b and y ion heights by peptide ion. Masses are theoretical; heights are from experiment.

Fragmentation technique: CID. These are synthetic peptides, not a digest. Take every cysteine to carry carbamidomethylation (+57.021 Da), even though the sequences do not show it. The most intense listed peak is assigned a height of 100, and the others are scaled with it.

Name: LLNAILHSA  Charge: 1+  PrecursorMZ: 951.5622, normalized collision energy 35
<pre>
314.146 ... 8 <y3>
341.218 ... 1 <b3>
412.255 ... 12 <b4>
427.230 ... 15 <y4>
525.340 ... 17 <b5>
540.314 ... 4 <y5>
611.351 ... 4 <y6>
638.424 ... 15 <b6>
725.394 ... 9 <y7>
775.482 ... 91 <b7>
838.478 ... 2 <y8>
862.515 ... 100 <b8>
</pre>

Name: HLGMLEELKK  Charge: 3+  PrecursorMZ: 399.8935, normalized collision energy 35
<pre>
147.113 ... 14 <y1>
194.650 ... 6 <y3^2>
220.110 ... 2 <b4^2>
251.150 ... 29 <b2>
259.171 ... 13 <y4^2>
275.208 ... 10 <y2>
276.652 ... 3 <b5^2>
308.172 ... 12 <b3>
323.692 ... 11 <y5^2>
341.173 ... 3 <b6^2>
380.234 ... 16 <y6^2>
388.292 ... 36 <y3>
439.212 ... 100 <b4>
445.754 ... 4 <y7^2>
474.265 ... 56 <y8^2>
517.334 ... 67 <y4>
526.284 ... 5 <b9^2>
530.807 ... 26 <y9^2>
552.296 ... 78 <b5>
646.377 ... 47 <y5>
681.339 ... 26 <b6>
759.461 ... 10 <y6>
810.381 ... 10 <b7>
923.466 ... 11 <b8>
</pre>

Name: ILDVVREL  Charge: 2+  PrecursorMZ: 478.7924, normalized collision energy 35
<pre>
227.175 ... 30 <b2>
261.145 ... 2 <y2>
342.202 ... 15 <b3>
413.245 ... 13 <b7^2>
417.246 ... 15 <y3>
422.250 ... 2 <y7^2>
441.271 ... 13 <b4>
516.314 ... 31 <y4>
540.339 ... 5 <b5>
615.382 ... 14 <y5>
696.440 ... 6 <b6>
730.409 ... 100 <y6>
825.483 ... 5 <b7>
843.493 ... 5 <y7>
</pre>

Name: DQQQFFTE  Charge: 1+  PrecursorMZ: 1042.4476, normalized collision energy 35
<pre>
372.151 ... 2 <b3>
500.210 ... 8 <b4>
543.245 ... 2 <y4>
647.278 ... 45 <b5>
671.304 ... 9 <y5>
794.347 ... 100 <b6>
799.362 ... 13 <y6>
895.394 ... 74 <b7>
927.421 ... 3 <y7>
</pre>

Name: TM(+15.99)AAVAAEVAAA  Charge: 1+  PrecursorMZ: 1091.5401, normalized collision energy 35
<pre>
561.270 ... 2 <b6>
602.314 ... 1 <y7>
632.307 ... 5 <b7>
761.350 ... 14 <b8>
860.418 ... 39 <b9>
931.455 ... 57 <b10>
1002.492 ... 100 <b11>
</pre>

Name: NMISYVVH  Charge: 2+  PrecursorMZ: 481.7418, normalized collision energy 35
<pre>
156.077 ... 2 <y1>
246.091 ... 38 <b2>
255.145 ... 3 <y2>
354.214 ... 6 <y3>
359.175 ... 50 <b3>
424.720 ... 15 <y7^2>
446.207 ... 7 <b4>
517.277 ... 13 <y4>
604.309 ... 75 <y5>
708.339 ... 1 <b6>
717.393 ... 100 <y6>
</pre>

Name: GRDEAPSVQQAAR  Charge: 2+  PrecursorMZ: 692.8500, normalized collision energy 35
<pre>
214.130 ... 4 <b2>
246.156 ... 2 <y2>
313.648 ... 1 <b6^2>
317.193 ... 3 <y3>
329.157 ... 24 <b3>
336.693 ... 1 <y6^2>
406.698 ... 1 <b8^2>
428.735 ... 9 <y8^2>
445.252 ... 7 <y4>
458.199 ... 42 <b4>
464.254 ... 2 <y9^2>
470.728 ... 3 <b9^2>
529.237 ... 23 <b5>
534.757 ... 3 <b10^2>
570.276 ... 5 <b11^2>
573.310 ... 12 <y5>
586.289 ... 2 <y11^2>
605.794 ... 2 <b12^2>
626.289 ... 3 <b6>
664.339 ... 6 <y12^2>
672.379 ... 8 <y6>
713.321 ... 4 <b7>
759.411 ... 8 <y7>
812.390 ... 16 <b8>
856.464 ... 100 <y8>
927.501 ... 76 <y9>
940.448 ... 14 <b9>
1056.543 ... 34 <y10>
1068.507 ... 8 <b10>
1139.544 ... 8 <b11>
1171.570 ... 29 <y11>
1210.581 ... 23 <b12>
</pre>

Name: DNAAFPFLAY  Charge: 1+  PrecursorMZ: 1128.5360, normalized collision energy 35
<pre>
366.202 ... 1 <y3>
519.220 ... 3 <b5>
610.324 ... 100 <y5>
757.392 ... 26 <y6>
763.341 ... 6 <b7>
828.429 ... 5 <y7>
876.425 ... 41 <b8>
899.466 ... 2 <y8>
947.462 ... 85 <b9>
</pre>

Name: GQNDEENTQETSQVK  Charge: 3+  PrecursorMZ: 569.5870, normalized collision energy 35
<pre>
186.087 ... 33 <b2>
415.157 ... 17 <b4>
461.272 ... 17 <y4>
544.200 ... 42 <b5>
562.320 ... 25 <y5>
582.281 ... 8 <y10^2>
673.242 ... 100 <b6>
691.362 ... 42 <y6>
761.337 ... 50 <y13^2>
787.285 ... 17 <b7>
1016.392 ... 8 <b9>
</pre>

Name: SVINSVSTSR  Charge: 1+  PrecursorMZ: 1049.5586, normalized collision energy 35
<pre>
363.199 ... 16 <y3>
414.235 ... 19 <b4>
450.231 ... 46 <y4>
501.267 ... 41 <b5>
549.299 ... 57 <y5>
600.335 ... 41 <b6>
636.331 ... 100 <y6>
687.367 ... 24 <b7>
750.374 ... 38 <y7>
788.415 ... 8 <b8>
863.458 ... 27 <y8>
962.527 ... 19 <y9>
</pre>